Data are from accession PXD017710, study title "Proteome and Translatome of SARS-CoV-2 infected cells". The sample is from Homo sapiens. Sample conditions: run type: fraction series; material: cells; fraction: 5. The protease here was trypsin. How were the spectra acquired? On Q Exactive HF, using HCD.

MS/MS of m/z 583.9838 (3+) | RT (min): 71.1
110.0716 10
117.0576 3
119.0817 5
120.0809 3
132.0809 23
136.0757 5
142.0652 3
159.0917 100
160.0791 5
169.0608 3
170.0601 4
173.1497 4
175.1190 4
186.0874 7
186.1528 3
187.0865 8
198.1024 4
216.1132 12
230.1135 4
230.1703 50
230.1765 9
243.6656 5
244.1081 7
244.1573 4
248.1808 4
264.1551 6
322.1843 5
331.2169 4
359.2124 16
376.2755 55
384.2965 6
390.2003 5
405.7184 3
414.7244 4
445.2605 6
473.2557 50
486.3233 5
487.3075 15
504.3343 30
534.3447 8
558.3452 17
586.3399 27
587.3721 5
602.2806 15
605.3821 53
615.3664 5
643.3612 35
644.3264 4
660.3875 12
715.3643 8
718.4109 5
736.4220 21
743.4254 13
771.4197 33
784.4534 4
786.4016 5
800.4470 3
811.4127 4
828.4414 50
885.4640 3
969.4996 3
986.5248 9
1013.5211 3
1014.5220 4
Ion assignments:
159.09: imm. W
186.09: internal GQ
216.11: internal GW-CO
230.11: internal TQ
230.17: tag ion
244.11: internal GW
244.16: y2-NH3²⁺
331.22: a1
359.21: b1
376.28: y1
445.26: a2
473.26: b2
486.32: y2-H2O
487.31: y2-NH3
504.33: y2
558.35: a3
586.34: b3
587.37: y3-H2O
605.38: y3
615.37: a4
643.36: b4
718.41: y4-H2O
736.42: y4
743.43: a5
771.42: b5
800.45: a6
811.41: b6-NH3
828.44: b6
986.52: a7
1014.52: b7
Ranked matches:
- [TMT6plex]-ENLGQGWMTQK[TMT6plex] - 99%
PTMs: a TMT 6/10/11-plex tag on the N-terminus and a TMT 6/10/11-plex tag on K11
Molecular formula: C71[13C]8H126N18[15N]2O22S
Theoretical neutral mass: 1748.9285 Da
Intensity explained: 77%
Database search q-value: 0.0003
Species: Homo sapiens